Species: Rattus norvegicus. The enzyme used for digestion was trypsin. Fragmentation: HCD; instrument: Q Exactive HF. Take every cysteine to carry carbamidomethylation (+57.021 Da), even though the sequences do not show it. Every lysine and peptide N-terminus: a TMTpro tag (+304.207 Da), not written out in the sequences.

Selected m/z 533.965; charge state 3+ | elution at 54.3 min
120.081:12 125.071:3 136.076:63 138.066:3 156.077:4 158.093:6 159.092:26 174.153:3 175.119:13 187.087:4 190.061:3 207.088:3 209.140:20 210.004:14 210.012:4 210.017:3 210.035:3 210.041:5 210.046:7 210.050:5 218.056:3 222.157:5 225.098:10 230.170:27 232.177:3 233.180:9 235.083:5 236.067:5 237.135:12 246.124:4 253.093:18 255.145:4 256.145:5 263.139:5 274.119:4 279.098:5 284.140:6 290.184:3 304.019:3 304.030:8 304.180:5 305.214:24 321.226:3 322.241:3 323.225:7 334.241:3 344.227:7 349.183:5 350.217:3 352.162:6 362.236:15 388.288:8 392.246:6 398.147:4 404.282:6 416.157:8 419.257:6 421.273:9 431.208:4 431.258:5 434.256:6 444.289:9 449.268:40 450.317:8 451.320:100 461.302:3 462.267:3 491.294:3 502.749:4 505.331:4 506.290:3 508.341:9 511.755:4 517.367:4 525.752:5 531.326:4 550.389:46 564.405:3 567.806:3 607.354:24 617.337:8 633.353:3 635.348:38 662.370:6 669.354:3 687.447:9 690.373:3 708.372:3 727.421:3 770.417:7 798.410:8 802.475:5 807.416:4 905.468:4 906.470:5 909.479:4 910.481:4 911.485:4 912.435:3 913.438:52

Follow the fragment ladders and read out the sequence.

The uncharged mass of the precursor at m/z 533.965 (3+) is 1598.873 Da.

For the y series, read from the C-terminus and start from water plus a proton (19.018):
y1 451.320: +432.302 = K(+304.21)
y2 550.389: +99.069 = V
y3 687.447: +137.058 = H
y4 802.475: +115.028 = D
MH+ - last y ion: 797.41 = a stretch that the mass alone does not identify

The b ladder begins at 1.007 (a proton) and is read from the N-terminus:
b1 362.236: +361.229 = G with the terminal +304.21
b2 449.268: +87.032 = S
b3 635.348: +186.080 = W
b4 798.410: +163.062 = Y
b5 913.438: +115.028 = D
Final b -> MH+ less water: 668.43 = a stretch that the mass alone does not identify

The spectrum matches GSWYDHVK, whose calculated mass is 1598.870 Da.

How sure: confident, 99%
Annotation:
451.320 y1
550.389 y2
687.447 y3
344.227 y3^2
802.475 y4
362.236 b1
449.268 b2
635.348 b3
798.410 b4
913.438 b5
525.752 b6^2
431.258 b2-H2O
617.337 b3-H2O
334.241 a1
421.273 a2
607.354 a3
770.417 a4
209.140 internal-HV-CO
225.098 internal-DH-CO
237.135 internal-HV
246.124 internal-SW-CO
253.093 internal-DH
274.119 internal-SW
279.098 internal-YD
352.162 internal-DHV
416.157 internal-YDH
136.076 Imm-Y
159.092 Imm-W
305.214 cleaved tag